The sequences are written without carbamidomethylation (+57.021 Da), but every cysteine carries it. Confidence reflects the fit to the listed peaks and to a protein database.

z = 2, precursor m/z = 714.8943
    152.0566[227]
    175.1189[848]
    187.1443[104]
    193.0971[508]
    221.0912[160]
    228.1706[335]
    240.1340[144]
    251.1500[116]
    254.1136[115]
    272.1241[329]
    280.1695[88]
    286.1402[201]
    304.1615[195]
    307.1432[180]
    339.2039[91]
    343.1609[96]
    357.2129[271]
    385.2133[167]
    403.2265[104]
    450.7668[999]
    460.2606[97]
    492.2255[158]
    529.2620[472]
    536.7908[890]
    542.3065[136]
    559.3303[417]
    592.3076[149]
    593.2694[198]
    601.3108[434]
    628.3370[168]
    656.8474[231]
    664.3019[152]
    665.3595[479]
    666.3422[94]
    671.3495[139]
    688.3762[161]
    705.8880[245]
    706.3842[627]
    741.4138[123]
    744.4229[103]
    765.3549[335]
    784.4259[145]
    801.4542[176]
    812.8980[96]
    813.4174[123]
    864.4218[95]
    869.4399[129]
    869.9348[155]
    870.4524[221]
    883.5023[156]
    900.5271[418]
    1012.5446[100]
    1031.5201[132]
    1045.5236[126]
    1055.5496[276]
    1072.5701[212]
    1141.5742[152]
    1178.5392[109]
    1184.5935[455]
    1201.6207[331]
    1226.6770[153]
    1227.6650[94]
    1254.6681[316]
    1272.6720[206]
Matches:
* VKEGDVIEVRER [firm]
PTMs: none; Calculated mass: 1427.7732 Da; Error: +0.6 ppm; Matched intensity: 68%; Cleavages seen: 10 of 11; Stretches of unproven order: G4-D5
Assigned peaks: {"y1": 175.1189, "b2": 228.1706, "int GDV": 272.1241, "y2": 304.1615, "b3-H2O": 339.2039, "b3": 357.2129, "y7^2+": 450.7668, "y3": 460.2606, "b5": 529.2620, "y9^2+": 536.7908, "y4-NH3": 542.3065, "y4": 559.3303, "y10-H2O^2+": 592.3076, "y10^2+": 601.3108, "y11-NH3^2+": 656.8474, "y11^2+": 665.3595, "y5-NH3": 671.3495, "y5": 688.3762, "prec-H2O^2+": 705.8880, "prec-NH3^2+": 706.3842, "b7": 741.4138, "y6-NH3": 784.4259, "y6": 801.4542, "b8": 870.4524, "y7-NH3": 883.5023, "y7": 900.5271, "y9-NH3": 1055.5496, "y9": 1072.5701, "y10-NH3": 1184.5935, "y10": 1201.6207, "a11": 1226.6770, "b11": 1254.6681}
Apparently also in the isolation window: GYDDDVTATGQCK [z=2] - b2 221.0912, y2 307.1432, y4 492.2255, y5 593.2694, y7 765.3549, y8 864.4218

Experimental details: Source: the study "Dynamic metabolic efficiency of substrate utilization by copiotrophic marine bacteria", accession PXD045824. Species in the dataset: Alteromonas macleodii and Ruegeria pomeroyi DSS-3. Two copiotrophic marine bacteria, Ruegeria pomeroyi DSS-3 and Alteromonas macleodii MIT1002, were grown in batch culture on glucose, acetate, or both at equal carbon equivalents. Growth, uptake, respiration and gene and protein expression were followed through the growth cycle to understand determinants of bacterial growth and carbon use efficiency. Proteomes of biological triplicates were measured by label-free LC-MS/MS. Conditions of this sample: strain: DSS-3; material: cells; medium: glucose + acetate. The sample was digested using trypsin. MS/MS acquired on Orbitrap Fusion.